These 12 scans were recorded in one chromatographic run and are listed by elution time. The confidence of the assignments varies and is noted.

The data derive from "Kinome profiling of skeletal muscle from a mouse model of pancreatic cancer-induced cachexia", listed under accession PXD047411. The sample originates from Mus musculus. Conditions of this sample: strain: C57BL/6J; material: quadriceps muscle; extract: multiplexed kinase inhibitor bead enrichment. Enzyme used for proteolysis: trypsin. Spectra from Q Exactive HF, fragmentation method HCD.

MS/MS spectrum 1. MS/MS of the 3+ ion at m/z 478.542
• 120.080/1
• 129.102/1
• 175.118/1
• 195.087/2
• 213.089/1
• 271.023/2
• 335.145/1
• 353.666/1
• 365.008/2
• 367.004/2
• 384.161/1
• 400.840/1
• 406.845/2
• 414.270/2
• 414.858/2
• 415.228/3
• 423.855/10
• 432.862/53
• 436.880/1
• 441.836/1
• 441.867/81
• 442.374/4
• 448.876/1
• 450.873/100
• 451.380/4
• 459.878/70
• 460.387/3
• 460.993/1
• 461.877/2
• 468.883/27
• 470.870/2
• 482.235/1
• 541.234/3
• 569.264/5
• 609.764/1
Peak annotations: y1 at 175.118, b3-H2O at 335.145, y6++ at 353.666, y12+++ at 406.845, y4 at 482.235, y11++ at 541.234, y5 at 569.264, y12++ at 609.764
Candidate: SQHGSGSSHSSGYR
Confidence: highly likely
Molecular formula: C56H84N22O23
Theoretical neutral mass: 1432.6080 Da
Observed mass: 1432.604 Da

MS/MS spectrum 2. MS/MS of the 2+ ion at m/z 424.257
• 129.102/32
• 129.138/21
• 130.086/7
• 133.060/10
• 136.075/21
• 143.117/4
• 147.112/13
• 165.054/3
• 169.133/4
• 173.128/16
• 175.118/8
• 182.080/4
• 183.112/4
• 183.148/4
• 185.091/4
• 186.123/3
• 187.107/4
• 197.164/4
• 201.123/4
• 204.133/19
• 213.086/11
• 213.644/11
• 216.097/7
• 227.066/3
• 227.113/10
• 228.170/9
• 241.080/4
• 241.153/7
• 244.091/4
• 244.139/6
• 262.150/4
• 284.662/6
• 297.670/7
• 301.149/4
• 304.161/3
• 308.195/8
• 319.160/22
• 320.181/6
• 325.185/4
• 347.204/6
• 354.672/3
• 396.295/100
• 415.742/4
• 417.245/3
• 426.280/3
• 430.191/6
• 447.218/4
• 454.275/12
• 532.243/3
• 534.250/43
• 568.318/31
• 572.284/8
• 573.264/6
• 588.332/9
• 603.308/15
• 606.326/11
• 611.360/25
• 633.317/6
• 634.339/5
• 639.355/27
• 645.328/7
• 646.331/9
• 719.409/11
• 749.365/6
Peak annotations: y1-H2O at 129.102, y1-NH3 at 130.086, y1 at 147.112, p-NH3++ at 415.742, y5 at 606.326, y6 at 719.409
Candidate: KLMTNLK
Confidence: about even
Observed mass: 846.499 Da

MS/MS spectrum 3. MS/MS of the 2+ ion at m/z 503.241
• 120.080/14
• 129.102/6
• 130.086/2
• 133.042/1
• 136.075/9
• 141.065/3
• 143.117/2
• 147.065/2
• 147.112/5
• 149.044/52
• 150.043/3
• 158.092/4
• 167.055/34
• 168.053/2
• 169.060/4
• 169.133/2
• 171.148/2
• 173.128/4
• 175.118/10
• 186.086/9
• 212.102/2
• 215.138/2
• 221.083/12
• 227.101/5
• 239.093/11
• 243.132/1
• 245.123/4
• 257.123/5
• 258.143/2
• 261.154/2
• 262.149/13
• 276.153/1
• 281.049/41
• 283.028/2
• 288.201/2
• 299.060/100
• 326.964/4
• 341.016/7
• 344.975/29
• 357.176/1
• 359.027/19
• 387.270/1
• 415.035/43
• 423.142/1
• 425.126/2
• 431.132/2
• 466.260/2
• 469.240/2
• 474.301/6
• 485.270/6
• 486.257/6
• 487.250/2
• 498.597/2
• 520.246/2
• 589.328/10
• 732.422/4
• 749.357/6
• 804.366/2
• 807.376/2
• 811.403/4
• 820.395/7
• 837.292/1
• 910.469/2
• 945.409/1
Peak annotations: imm. C(cam) at 133.042, a2 at 158.092, b2-NH3 at 169.060, y1 at 175.118, b2 at 186.086, b3 at 257.123, y2 at 288.201, y3 at 387.270, y4 at 474.301, y5 at 589.328, y6 at 749.357, y7 at 820.395
Candidate: ANAC[Carbamidomethyl]N[Deamidated]SVIR
Confidence: highly likely
Molecular formula: C39H68N14O15S
Theoretical neutral mass: 1004.4709 Da
Observed mass: 1004.467 Da

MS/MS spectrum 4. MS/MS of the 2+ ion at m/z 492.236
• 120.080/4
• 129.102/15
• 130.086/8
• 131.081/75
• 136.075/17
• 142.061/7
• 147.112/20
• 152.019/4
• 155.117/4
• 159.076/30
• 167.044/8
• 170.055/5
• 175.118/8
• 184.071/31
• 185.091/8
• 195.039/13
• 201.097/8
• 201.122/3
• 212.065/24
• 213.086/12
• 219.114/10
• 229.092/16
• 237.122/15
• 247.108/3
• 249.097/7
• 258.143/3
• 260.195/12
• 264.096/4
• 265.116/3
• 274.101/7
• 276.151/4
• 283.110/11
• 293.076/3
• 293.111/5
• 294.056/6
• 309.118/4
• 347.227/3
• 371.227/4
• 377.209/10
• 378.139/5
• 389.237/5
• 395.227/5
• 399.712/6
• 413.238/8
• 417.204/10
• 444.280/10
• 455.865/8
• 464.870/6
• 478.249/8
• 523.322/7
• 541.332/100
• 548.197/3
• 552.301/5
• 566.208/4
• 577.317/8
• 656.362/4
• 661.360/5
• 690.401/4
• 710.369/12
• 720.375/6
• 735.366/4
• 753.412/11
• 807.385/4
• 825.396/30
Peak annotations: y1-H2O at 129.102, y1-NH3 at 130.086, a2 at 131.081, imm. Y at 136.075, y1 at 147.112, b2 at 159.076, y2 at 260.195, b3 at 274.101, y3-H2O at 371.227, y3 at 389.237, y4 at 552.301, y6 at 710.369, y7-H2O at 807.385, y7 at 825.396
Candidate: SADGTYELK
Confidence: almost certain
Molecular formula: C42H66N10O17
Theoretical neutral mass: 982.4607 Da
Observed mass: 982.457 Da

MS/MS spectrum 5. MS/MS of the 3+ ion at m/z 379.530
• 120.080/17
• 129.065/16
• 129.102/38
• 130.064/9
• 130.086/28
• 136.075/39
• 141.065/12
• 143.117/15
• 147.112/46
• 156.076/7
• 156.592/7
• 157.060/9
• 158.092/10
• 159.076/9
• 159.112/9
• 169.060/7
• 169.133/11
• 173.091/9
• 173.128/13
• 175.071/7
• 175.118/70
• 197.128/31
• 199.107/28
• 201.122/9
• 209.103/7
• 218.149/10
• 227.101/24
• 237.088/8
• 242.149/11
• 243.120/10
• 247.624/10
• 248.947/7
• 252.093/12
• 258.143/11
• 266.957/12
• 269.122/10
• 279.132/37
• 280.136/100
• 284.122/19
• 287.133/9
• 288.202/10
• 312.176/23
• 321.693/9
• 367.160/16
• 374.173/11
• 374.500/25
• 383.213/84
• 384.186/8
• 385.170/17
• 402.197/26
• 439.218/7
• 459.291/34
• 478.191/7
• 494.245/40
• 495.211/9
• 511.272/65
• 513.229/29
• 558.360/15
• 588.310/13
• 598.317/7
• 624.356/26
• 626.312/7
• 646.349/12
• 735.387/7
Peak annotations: y2++ at 156.592, y1-NH3 at 158.092, y1 at 175.118, a2 at 199.107, b2 at 227.101, y4-NH3++ at 247.624, GTQ-H2O internal at 269.122, b3 at 284.122, GTQ internal at 287.133, y2 at 312.176, b4-H2O at 367.160, y3 at 383.213, b4 at 385.170, y4-NH3 at 494.245, y4 at 511.272, b5 at 513.229, a6 at 598.317, y5 at 624.356, b6 at 626.312, y6-NH3 at 735.387
Candidate: PEGTQLQAHR
Confidence: almost certain
Molecular formula: C47H77N17O16
Theoretical neutral mass: 1135.5734 Da
Observed mass: 1135.568 Da

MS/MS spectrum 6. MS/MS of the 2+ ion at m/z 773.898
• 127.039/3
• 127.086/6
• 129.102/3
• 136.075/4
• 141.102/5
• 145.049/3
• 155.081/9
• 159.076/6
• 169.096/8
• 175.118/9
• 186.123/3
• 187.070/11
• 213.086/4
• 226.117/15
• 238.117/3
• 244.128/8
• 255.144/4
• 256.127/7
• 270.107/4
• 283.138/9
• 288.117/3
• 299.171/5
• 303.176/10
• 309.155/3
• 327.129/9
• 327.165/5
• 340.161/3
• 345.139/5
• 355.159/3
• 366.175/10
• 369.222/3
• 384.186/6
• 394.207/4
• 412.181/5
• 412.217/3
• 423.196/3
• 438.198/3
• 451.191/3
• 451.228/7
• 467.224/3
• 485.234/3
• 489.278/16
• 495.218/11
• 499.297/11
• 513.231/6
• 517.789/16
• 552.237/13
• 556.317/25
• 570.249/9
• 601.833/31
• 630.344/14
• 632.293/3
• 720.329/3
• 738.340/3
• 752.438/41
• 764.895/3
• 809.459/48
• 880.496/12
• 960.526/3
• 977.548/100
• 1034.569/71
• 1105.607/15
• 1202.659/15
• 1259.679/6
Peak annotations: no assignments
Candidate: no peptide assigned
Observed mass: 1545.781 Da

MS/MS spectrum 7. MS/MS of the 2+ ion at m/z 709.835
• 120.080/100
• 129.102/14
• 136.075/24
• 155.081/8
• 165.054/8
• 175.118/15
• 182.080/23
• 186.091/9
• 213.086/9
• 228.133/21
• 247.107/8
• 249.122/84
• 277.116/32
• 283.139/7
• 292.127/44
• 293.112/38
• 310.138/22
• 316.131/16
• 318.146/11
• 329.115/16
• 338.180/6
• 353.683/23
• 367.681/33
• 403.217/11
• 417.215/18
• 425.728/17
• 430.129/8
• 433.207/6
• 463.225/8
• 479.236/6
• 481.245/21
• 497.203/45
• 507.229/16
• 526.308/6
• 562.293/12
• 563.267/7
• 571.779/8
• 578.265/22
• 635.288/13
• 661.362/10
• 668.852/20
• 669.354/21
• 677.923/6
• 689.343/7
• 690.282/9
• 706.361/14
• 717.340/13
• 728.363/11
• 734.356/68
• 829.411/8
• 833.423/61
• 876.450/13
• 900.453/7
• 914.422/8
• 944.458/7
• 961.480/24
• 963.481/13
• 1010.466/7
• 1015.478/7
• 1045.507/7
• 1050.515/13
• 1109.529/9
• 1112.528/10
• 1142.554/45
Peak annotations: imm. F at 120.080, imm. Y at 136.075, y1 at 182.080, AGV internal at 228.133, a2 at 249.122, b2 at 277.116, PGQ internal at 283.139, y2-H2O at 292.127, y2-NH3 at 293.112, y2 at 310.138, PGQSH internal at 507.229, y11-NH3++ at 563.267, y11++ at 571.779, PGQSHA internal at 578.265, b10 at 1010.466, y10 at 1045.507, b11 at 1109.529, y11 at 1142.554
Candidate: FEPGQSHAGVVQY
Confidence: more likely than not
Observed mass: 1417.655 Da

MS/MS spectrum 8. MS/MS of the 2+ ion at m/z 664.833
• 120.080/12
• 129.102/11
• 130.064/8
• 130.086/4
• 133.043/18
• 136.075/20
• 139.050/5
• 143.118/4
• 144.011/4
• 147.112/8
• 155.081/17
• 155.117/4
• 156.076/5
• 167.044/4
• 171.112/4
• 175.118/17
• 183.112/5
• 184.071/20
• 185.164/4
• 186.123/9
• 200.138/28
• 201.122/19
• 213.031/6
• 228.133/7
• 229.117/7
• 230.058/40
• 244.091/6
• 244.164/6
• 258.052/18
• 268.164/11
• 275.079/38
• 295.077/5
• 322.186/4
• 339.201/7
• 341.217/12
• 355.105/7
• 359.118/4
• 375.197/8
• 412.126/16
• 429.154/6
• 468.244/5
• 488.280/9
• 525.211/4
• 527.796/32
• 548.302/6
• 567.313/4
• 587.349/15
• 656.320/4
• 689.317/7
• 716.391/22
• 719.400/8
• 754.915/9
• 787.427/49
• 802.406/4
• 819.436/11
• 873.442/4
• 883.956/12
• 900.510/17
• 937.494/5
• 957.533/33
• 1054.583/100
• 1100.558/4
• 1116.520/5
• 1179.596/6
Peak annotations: a1 at 133.043, GL-CO internal at 143.118, PG internal at 155.081, GL internal at 171.112, y1 at 175.118, EV-CO internal at 201.122, EV internal at 229.117, b2-NH3 at 258.052, PGL internal at 268.164, b2 at 275.079, PGLA internal at 339.201, b3-NH3 at 355.105, y3 at 375.197, b4-NH3 at 412.126, b4 at 429.154, PGLAE internal at 468.244, y4 at 488.280, b5-NH3 at 525.211, y10++ at 527.796, PGLAEV internal at 567.313, y5 at 587.349, p-NH3++ at 656.320, y6 at 716.391, y7 at 787.427, y8 at 900.510, y9 at 957.533, y10 at 1054.583
Candidate: C[Carbamidomethyl]NPGLAEVIAER
Confidence: almost certain
Molecular formula: C55H93N17O19S
Theoretical neutral mass: 1327.6554 Da
Observed mass: 1327.651 Da

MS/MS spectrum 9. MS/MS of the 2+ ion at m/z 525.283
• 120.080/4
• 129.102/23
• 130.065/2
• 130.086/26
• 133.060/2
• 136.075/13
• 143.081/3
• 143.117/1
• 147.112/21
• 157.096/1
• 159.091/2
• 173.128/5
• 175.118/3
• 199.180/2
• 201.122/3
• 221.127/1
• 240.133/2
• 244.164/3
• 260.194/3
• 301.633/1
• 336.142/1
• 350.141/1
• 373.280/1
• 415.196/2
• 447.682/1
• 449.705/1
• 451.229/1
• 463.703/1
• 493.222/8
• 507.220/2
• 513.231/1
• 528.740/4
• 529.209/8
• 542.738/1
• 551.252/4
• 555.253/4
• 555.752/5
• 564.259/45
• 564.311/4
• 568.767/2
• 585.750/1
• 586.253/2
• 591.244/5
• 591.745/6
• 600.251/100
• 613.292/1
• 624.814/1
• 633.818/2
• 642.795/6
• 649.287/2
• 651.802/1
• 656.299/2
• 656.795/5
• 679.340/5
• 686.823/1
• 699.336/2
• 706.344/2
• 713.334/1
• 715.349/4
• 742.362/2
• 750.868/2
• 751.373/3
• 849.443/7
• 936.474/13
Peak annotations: imm. F at 120.080, a2 at 173.128, y1 at 175.118, b2 at 201.122, b3-H2O at 240.133, y3 at 451.229, y4 at 564.311, y5 at 679.340, y7 at 849.443, y8 at 936.474
Candidate: ISGLDIFER
Confidence: highly likely
Molecular formula: C47H76N12O15
Theoretical neutral mass: 1048.5553 Da
Observed mass: 1048.551 Da

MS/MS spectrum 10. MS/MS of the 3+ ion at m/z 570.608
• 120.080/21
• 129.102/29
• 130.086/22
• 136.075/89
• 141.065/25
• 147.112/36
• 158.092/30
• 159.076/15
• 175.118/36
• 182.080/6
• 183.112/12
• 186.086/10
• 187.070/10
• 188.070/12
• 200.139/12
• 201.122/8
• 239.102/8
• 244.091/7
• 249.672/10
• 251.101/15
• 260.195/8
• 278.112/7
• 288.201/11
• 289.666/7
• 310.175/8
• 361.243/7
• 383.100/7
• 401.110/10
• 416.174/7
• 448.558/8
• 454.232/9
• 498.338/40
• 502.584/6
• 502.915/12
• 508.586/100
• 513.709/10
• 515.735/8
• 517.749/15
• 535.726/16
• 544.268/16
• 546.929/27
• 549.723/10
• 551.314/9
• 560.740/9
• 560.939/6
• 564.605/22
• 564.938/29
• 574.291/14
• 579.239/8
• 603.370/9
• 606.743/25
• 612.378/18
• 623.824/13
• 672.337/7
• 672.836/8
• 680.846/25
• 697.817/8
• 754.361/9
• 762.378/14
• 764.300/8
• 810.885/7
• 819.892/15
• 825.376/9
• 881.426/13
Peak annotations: imm. Y at 136.075, y1-NH3 at 158.092, a2 at 159.076, y1 at 175.118, b2 at 187.070, y4++ at 249.672, YN internal at 278.112, y2 at 288.201, y12+++ at 454.232, y4 at 498.338, y13+++ at 508.586, y9++ at 517.749, y14+++ at 546.929, p-H2O+++ at 564.605, p-NH3+++ at 564.938, y10++ at 574.291, y5 at 612.378, y11++ at 623.824, y12-NH3++ at 672.337, y12-NH3++ isotope at 672.836, y12++ at 680.846, y13++ at 762.378, y14-H2O++ at 810.885, y14++ at 819.892
Candidate: ADYNVLPASENPLLR with a calcium ion in place of two protons (+37.947 Da); the site is not settled
Confidence: highly likely
Observed mass: 1708.802 Da

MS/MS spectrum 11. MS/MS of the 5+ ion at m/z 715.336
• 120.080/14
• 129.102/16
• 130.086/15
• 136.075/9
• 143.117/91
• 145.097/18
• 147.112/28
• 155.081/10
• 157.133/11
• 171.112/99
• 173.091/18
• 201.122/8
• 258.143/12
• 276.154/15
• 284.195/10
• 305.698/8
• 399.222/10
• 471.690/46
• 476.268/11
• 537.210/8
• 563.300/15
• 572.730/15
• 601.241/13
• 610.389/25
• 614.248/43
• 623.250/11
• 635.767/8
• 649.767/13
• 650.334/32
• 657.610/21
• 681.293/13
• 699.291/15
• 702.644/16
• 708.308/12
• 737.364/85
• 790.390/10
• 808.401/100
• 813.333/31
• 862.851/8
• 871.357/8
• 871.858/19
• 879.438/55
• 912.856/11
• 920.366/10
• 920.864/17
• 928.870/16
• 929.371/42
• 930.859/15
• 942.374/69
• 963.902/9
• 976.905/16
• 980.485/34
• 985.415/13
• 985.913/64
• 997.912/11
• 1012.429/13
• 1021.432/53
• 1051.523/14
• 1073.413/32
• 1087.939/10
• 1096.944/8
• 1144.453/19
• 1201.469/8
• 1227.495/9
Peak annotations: y1-H2O at 129.102, y1-NH3 at 130.086, imm. Y at 136.075, y1 at 147.112, y6++ at 305.698, y6 at 610.389, b17-H2O++ at 1087.939, b17++ at 1096.944
Candidate: EEYIHEEEEHLHEEEETIAEEEVVPVAPVK picked at isotope +1
Confidence: about even
Observed mass: 3571.644 Da (M+1 peak)

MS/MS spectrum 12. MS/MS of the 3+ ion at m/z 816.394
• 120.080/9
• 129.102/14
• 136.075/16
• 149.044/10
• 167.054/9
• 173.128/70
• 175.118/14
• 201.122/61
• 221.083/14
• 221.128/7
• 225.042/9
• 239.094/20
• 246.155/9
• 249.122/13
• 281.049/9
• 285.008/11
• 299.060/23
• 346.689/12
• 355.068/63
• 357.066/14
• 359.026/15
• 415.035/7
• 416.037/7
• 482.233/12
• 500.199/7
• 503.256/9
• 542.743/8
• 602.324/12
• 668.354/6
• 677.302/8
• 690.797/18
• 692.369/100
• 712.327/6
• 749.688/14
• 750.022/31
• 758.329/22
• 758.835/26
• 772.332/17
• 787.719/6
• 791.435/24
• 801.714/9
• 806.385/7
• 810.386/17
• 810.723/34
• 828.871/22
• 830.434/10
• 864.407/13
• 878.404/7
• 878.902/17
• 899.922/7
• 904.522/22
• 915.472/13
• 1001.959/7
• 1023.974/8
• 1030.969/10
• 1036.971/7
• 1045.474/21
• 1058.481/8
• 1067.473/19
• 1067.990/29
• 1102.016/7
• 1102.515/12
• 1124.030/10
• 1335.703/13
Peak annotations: imm. Y at 136.075, a2 at 173.128, y1 at 175.118, b2 at 201.122, y6++ at 346.689, y4 at 482.233, y12++ at 668.354, y6 at 692.369, y21+++ at 749.688, y21+++ isotope at 750.022, y7 at 791.435, p-H2O+++ at 810.386, p-NH3+++ at 810.723, y8 at 904.522, y19++ at 1023.974, y20-H2O++ at 1058.481, y21++ at 1124.030, y12 at 1335.703
Candidate: SLLSGEETGSLPGNYLVPIYSGR + a calcium ion in place of two protons (+37.947 Da) (site open)
Confidence: about even
Observed mass: 2446.160 Da